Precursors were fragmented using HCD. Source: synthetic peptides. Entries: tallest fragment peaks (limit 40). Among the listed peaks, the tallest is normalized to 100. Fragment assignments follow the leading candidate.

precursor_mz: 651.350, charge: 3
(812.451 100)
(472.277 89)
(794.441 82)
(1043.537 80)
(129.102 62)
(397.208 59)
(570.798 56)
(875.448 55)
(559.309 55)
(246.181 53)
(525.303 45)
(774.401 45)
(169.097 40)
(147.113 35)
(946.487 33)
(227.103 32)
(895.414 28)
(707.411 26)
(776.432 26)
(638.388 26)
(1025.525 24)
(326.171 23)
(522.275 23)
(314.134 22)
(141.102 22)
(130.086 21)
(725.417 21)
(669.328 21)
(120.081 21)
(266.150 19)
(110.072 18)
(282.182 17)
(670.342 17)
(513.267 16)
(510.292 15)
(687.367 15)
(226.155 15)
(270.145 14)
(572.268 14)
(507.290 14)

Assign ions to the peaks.
y1 = 147.113; y2 = 246.181; y4 = 472.277; y5 = 559.309; y6 = 687.367; y7 = 774.401; y8 = 875.448; y9 = 946.487; y10 = 1043.537; y10(2+) = 522.275; y11(2+) = 570.798; b2 = 226.155; b5 = 525.303; b6 = 638.388; b7 = 725.417; b8 = 812.451; y1-H2O = 129.102; y1-NH3 = 130.086; y6-NH3 = 670.342; y10-H2O = 1025.525; y10-H2O(2+) = 513.267; b5-H2O = 507.290; b7-H2O = 707.411; b8-H2O = 794.441; int PA-CO = 141.102; int PA = 169.097; int PE = 227.103; int PPA = 266.150; int PAT = 270.145; int PAL = 282.182; int SPE = 314.134; int PEV = 326.171; int PALD = 397.208; int PALDL = 510.292; int PATSQS = 572.268

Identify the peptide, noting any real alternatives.
  KPALDLSSPPATSQSPEVK - 99%